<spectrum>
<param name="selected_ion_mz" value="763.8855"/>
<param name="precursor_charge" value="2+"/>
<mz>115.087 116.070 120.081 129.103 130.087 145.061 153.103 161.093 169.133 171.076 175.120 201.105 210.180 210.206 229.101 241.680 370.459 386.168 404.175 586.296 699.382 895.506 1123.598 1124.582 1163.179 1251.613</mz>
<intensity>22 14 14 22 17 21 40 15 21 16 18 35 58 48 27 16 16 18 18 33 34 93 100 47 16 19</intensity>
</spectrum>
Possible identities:
  TSSGAPMPVLGPAGER (strong)
Modified residues: none
Elemental formula: C64H107N19O22S
Error: +0.4 ppm
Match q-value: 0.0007
Measured neutral mass: 1525.756 Da
Peak labels: 175.120: y1 +R; 586.296: y6; 699.382: y7 +L; 895.506: y9 +PV; 1123.598: y11 +PM; 404.175: b5; 171.076: b2-H2O; 386.168: b5-H2O; 161.093: a2; 145.061: internal SG; 201.105: internal PM-CO; 229.101: internal PM

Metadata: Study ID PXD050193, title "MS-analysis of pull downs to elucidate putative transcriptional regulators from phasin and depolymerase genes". Species of origin: Cupriavidus necator H16. Protein cleavage by trypsin. Data acquired on Q Exactive HF. These are deconvoluted peaks, so an ion of higher charge, the precursor included, can appear at its 1+ m/z.